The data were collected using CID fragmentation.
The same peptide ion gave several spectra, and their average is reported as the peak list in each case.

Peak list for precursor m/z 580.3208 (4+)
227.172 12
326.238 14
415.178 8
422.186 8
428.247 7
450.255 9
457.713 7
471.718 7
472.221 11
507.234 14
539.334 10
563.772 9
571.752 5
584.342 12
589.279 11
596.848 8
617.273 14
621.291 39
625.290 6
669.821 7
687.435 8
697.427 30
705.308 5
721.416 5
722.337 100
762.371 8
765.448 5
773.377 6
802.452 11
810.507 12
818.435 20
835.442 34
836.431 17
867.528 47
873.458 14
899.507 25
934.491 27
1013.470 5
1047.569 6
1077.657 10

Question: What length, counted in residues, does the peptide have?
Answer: 21 amino acid residues.

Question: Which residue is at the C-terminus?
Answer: Lysine, K.

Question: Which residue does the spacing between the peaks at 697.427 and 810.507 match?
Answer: The residue mass of leucine or isoleucine (L/I) is 113.084, which matches the gap of 113.080.

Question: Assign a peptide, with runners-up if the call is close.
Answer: VDQHHPDLAIDPLGILRPPSK - 99%

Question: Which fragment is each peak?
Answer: {"867.53": "y8+", "621.29": "b11++", "697.43": "y6+", "617.27": "b5+", "507.23": "b9++", "810.51": "y7+", "584.34": "y5+", "589.28": "a5+", "1077.66": "y10+", "539.33": "y10++", "563.77": "b10++", "596.85": "y11++", "415.18": "b7++", "471.72": "b8++", "428.25": "y4+", "669.82": "b12++", "1013.47": "b9+"}

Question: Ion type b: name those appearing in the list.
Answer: b5, b7, b8, b9, b10, b11 and b12.

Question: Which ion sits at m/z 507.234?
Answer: Ion b9++ is the peak at m/z 507.234: the first 9 residues (VDQHHPDLA), charge 2+.